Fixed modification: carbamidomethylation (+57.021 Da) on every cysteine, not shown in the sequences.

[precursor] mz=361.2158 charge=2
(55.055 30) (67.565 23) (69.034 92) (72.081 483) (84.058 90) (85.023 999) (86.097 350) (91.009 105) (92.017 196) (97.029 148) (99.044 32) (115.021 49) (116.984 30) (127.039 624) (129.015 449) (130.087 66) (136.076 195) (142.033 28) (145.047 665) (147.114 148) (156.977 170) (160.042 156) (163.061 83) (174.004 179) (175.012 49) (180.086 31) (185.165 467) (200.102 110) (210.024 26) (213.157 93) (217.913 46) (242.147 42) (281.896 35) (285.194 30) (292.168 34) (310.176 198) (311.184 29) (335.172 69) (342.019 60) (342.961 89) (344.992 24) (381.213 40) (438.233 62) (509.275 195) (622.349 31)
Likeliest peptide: VLAGAYK
Confidence: almost certain, 99%
Precursor error: +0.0 ppm; Bonds covered: 6 of 6; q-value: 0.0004; Organism: Streptococcus pneumoniae
Interpreted peaks: y1+ = 147.114, y2+ = 310.176, y3+ = 381.213, y4+ = 438.233, y5+ = 509.275, y6+ = 622.349, b2+ = 213.157, y1-NH3+ = 130.087, y2-H2O+ = 292.168, a2+ = 185.165, internal AGA = 200.102, immonium V = 72.081, immonium L/I = 86.097, immonium Y = 136.076

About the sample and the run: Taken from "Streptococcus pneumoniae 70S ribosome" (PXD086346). The sample was obtained from Streptococcus pneumoniae TIGR4. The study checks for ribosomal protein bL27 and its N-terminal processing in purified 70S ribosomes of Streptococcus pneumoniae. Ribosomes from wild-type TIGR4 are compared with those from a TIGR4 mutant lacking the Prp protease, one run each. Sample conditions: strain: TIGR4; material: purified 70S ribosome; extract: in-gel trypsin digest, three gel slices. Peptides were produced with trypsin as the protease. Instrument of acquisition: Q Exactive HF.